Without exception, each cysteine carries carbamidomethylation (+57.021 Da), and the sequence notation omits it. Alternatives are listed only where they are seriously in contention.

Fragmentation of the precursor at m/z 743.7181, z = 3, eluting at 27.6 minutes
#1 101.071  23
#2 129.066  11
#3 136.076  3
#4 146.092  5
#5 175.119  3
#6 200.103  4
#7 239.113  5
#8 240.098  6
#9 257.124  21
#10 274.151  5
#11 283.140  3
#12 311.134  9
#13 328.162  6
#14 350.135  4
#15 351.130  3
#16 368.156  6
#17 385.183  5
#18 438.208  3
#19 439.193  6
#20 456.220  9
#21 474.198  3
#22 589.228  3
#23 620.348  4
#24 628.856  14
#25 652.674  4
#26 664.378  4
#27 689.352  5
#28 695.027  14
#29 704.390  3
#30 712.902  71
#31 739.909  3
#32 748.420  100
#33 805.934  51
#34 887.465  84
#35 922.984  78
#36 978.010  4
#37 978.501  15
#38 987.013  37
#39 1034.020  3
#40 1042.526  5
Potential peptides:
1. GAQQAYDAPAPSRGSVQVALSR (90%)
Chemical formula: C94H153N31O32
Theoretical neutral mass: 2228.1298 Da
Precursor mass error: +1.2 ppm
Explained intensity: 91%
Bonds covered: 10 of 21
Observed mass: 2228.132 Da
Interpreted peaks:
* 101.071 = a2
* 129.066 = b2
* 136.076 = immonium Y
* 175.119 = y1
* 200.103 = internal AQ
* 239.113 = b3-H2O
* 240.098 = b3-NH3
* 257.124 = b3
* 328.162 = internal AQQ
* 350.135 = internal AYD
* 368.156 = b4-NH3
* 385.183 = b4
* 438.208 = b5-H2O
* 439.193 = b5-NH3
* 456.220 = b5
* 620.348 = y12-NH3^2
* 628.856 = y12^2
* 664.378 = y13^2
* 704.390 = y14-NH3^2
* 712.902 = y14^2
* 739.909 = y15-NH3^2
* 748.420 = y15^2
* 805.934 = y16^2
* 887.465 = y17^2
* 922.984 = y18^2
* 978.010 = y19-H2O^2
* 978.501 = y19-NH3^2
* 987.013 = y19^2
* 1042.526 = y20-NH3^2

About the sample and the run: MS/MS on Orbitrap Fusion ETD, fragmentation by HCD. Source: synthetic peptides.